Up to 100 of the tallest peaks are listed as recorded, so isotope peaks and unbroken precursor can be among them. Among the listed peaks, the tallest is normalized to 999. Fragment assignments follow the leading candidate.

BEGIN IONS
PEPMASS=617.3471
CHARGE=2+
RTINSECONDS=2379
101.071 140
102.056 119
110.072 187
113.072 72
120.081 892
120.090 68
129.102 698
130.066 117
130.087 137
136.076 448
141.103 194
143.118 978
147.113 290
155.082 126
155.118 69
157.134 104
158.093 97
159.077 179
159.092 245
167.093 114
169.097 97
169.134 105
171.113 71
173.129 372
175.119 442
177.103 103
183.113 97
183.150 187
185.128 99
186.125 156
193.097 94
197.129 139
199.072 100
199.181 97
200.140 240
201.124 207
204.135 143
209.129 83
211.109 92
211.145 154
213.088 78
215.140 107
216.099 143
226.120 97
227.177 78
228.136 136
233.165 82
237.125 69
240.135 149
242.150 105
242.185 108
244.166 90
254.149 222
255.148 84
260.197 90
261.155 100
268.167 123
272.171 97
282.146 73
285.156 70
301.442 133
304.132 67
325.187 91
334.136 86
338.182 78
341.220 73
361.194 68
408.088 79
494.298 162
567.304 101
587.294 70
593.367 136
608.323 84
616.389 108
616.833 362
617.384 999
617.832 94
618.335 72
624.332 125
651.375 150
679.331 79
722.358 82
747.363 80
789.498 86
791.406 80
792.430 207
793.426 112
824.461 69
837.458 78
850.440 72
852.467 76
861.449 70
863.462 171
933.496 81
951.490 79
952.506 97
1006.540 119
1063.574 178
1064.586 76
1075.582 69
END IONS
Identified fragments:
| m/z | ion |
|---|---|
| 147.113 | y1 |
| 260.197 | y2 |
| 494.298 | y4 |
| 593.367 | y5 |
| 1063.574 | y10 |
| 171.113 | b1 |
| 228.136 | b2 |
| 285.156 | b3 |
| 129.102 | y1-H2O |
| 130.087 | y1-NH3 |
| 242.185 | y2-H2O |
| 143.118 | a1 |
| 200.140 | a2 |
| 102.056 | Imm-E |
| 120.081 | Imm-F |
| 1064.586 | y10 M+1 |
Possible peptides:
#1 [Carbamidomethyl]-LGGNEIVSFLK | 70%

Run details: The sample was taken from Equus caballus. Recorded for this sample: material: embryo (conceptus). The protease used was trypsin. Fragmentation by HCD; spectra measured on Q Exactive HF.